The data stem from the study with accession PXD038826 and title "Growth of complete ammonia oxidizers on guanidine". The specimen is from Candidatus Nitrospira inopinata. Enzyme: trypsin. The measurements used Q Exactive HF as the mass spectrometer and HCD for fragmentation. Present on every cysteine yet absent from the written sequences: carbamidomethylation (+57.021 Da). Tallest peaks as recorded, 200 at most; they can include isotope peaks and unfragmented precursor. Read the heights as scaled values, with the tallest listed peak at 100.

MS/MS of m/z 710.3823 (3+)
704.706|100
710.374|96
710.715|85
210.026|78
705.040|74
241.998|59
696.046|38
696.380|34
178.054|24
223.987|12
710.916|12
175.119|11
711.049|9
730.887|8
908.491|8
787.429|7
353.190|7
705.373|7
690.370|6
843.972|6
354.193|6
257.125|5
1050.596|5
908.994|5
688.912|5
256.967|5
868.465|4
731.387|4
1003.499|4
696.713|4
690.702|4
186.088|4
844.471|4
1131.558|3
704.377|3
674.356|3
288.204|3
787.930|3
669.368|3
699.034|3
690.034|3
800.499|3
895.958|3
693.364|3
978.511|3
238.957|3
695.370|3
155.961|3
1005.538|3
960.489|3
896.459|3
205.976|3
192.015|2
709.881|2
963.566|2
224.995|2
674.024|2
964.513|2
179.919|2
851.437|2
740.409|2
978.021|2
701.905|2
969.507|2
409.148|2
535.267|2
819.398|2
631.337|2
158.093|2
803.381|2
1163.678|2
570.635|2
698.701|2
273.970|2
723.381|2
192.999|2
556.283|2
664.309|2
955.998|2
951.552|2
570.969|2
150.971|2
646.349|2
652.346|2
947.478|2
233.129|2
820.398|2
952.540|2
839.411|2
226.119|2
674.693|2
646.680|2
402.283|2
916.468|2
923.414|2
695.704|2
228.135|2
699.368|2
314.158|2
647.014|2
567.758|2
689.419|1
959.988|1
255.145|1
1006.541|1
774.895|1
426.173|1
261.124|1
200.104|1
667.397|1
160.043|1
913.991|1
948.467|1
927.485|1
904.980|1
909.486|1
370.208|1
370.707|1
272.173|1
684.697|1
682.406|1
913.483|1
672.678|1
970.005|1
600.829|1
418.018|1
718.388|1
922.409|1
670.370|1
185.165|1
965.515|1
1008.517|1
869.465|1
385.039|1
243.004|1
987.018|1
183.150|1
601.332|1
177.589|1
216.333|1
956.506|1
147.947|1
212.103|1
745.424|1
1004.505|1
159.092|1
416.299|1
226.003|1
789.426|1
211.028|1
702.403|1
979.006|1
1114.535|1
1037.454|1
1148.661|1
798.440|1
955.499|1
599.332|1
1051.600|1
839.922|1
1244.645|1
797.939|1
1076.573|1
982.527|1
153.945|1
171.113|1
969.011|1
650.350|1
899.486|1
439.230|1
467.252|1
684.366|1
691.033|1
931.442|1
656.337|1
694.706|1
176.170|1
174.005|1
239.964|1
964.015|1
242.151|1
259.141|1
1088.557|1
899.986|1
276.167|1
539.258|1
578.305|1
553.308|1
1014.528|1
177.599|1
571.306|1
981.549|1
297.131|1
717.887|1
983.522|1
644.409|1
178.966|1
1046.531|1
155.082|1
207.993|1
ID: [+43.0058]-NRELLAQIQSIREQMTR
Posterior probability: 70%
Observed mass: 2128.125 Da
Ions assigned:
158.093: y1-NH3
175.119: y1
259.141: y2-NH3
276.167: y2
297.131: b2-NH3
314.158: b2
370.208: int QIQ
426.173: b3-NH3
467.252: y7^2
535.267: y4
539.258: b4-NH3
556.283: b4
631.337: y10^2
652.346: b5-NH3
664.309: y5
669.368: b5
670.370: b5 isotope
695.370: y11^2
704.377: precursor-H2O^3
704.706: precursor-NH3^3
705.040: precursor-NH3^3 isotope
705.373: precursor-NH3^3 2nd isotope
723.381: b6-NH3
730.887: y12^2
731.387: y12^2 isotope
740.409: b6
787.429: y13^2
787.930: y13^2 isotope
789.426: b13-NH3^2
797.939: b13^2
798.440: b13^2 isotope
803.381: y6-NH3
843.972: y14^2
844.471: y14^2 isotope
851.437: b7-NH3
868.465: b7
869.465: b7 isotope
899.486: y15-H2O^2
899.986: y15-H2O^2 isotope
908.491: y15^2
908.994: y15^2 isotope
916.468: y7-NH3
927.485: b15^2
969.011: b16-H2O^2
969.507: b16-NH3^2
970.005: b16-NH3^2 isotope
978.021: b16^2
981.549: b8
1003.499: y8-NH3
1004.505: y8-NH3 isotope
1131.558: y9-NH3
1244.645: y10-NH3